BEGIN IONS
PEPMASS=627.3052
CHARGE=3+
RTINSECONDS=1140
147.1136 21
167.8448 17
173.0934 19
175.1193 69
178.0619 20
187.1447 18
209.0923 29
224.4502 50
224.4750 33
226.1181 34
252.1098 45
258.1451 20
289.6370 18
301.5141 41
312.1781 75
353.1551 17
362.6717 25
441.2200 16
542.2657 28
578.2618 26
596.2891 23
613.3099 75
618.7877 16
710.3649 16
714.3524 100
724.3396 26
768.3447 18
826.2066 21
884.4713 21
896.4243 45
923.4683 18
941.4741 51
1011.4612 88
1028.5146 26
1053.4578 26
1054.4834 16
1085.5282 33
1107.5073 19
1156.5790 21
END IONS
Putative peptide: (cam)-GHTATAQAGSGGLTATEHR
Probability: 70%
Identified fragments: 175.1193: y(1), 312.1781: y(2), 441.2200: y(3), 542.2657: y(4), 613.3099: y(5), 714.3524: y(6), 884.4713: y(8), 941.4741: y(9), 1028.5146: y(10), 1085.5282: y(11), 1156.5790: y(12), 252.1098: b(2), 353.1551: b(3), 596.2891: b(6), 724.3396: b(7), 362.6717: b(7)^2, 1053.4578: b(12), 923.4683: y(9)-H2O, 578.2618: b(6)-H2O, 289.6370: b(6)-H2O^2, 173.0934: internal TA

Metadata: Species: Streptomyces peucetius subsp. caesius. Peptides were generated by digestion with trypsin. For these measurements the instrument was Q Exactive HF and fragmentation was done by HCD.